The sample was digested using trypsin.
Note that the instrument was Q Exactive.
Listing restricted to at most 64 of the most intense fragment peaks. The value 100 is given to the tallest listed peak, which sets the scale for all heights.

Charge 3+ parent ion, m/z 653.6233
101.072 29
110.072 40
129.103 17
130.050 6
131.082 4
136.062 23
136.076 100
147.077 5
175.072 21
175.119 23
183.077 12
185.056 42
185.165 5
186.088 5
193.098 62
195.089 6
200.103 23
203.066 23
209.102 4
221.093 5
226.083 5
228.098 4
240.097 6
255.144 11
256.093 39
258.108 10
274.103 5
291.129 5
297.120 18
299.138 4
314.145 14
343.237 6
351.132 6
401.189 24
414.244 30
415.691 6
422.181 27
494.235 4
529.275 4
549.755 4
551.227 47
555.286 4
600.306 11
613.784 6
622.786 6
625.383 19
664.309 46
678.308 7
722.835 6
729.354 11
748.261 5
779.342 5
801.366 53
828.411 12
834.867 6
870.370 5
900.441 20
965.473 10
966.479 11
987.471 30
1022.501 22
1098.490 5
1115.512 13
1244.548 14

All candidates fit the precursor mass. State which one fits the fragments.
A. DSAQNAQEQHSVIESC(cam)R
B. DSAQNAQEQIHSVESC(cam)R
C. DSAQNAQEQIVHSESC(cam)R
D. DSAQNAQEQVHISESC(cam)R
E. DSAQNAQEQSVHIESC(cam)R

DSAQNAQEQSVHIESC(cam)R, candidate E. Per candidate, the matched b and y ions number 12 for A, 11 for B, 11 for C, 11 for D and 15 for E.

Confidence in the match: confident, 99%
Identified fragments:
- imm(Q), 101.07
- imm(H), 110.07
- a2, 175.07
- y1, 175.12
- b2-H2O, 185.06
- int. NA, 186.09
- int. AQ, 200.10
- b2, 203.07
- int. QE-H2O, 240.10
- b3-H2O, 256.09
- int. QE, 258.11
- b3, 274.10
- int. AQN, 314.15
- y6^2, 401.19
- y3, 422.18
- y8^2, 494.24
- y9-NH3^2, 549.76
- y4, 551.23
- y10-H2O^2, 613.78
- y10^2, 622.79
- y5, 664.31
- y11-NH3^2, 678.31
- y13^2, 779.34
- y6, 801.37
- y14-NH3^2, 834.87
- y7, 900.44
- y8, 987.47
- y9-NH3, 1098.49
- y9, 1115.51
- y10, 1244.55